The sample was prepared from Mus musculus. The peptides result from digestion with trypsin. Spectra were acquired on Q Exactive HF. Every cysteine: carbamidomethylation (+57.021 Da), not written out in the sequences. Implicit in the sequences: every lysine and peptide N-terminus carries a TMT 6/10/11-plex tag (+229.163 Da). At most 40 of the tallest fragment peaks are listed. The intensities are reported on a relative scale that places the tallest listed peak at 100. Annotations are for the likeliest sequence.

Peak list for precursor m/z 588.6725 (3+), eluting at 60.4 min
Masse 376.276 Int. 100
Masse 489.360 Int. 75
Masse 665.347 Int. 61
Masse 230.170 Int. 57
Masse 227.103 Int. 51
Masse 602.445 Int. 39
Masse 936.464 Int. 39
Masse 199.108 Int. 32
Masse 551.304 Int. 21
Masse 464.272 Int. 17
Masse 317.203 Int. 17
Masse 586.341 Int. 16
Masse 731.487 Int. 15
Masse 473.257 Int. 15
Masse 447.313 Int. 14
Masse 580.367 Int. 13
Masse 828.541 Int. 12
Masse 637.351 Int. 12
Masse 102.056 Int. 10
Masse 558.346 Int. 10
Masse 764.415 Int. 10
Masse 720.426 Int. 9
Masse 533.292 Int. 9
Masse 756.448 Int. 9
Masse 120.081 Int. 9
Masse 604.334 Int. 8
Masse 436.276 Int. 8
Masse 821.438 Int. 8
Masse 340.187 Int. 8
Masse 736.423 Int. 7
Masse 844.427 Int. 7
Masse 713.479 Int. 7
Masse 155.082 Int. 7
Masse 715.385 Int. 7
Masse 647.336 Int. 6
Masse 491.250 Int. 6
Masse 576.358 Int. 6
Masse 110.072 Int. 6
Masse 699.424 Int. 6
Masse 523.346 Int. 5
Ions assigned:
376.276	y1 +K
489.360	y2 +I
602.445	y3 +I
731.487	y4 +E
828.541	y5 +P
317.203	b1 +S
464.272	b2 +F
551.304	b3 +S
665.347	b4 +N
764.415	b5 +V
821.438	b6 +G
936.464	b7 +D
713.479	y4-H2O
533.292	b3-H2O
647.336	b4-H2O
436.276	a2
637.351	a4
736.423	a5
199.108	int(PE-CO)
227.103	int(PE)
340.187	int(PEI)
102.056	E immonium
120.081	F immonium
230.170	tag ion
ID: SFSNVGDPEIIK
Confidence: near certain
Precursor mass error: +4.9 ppm
Share of listed intensity explained: 82%
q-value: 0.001
Protein's organism: Mus musculus
Observed mass: 1762.996 Da
Residues whose order the peaks leave open: none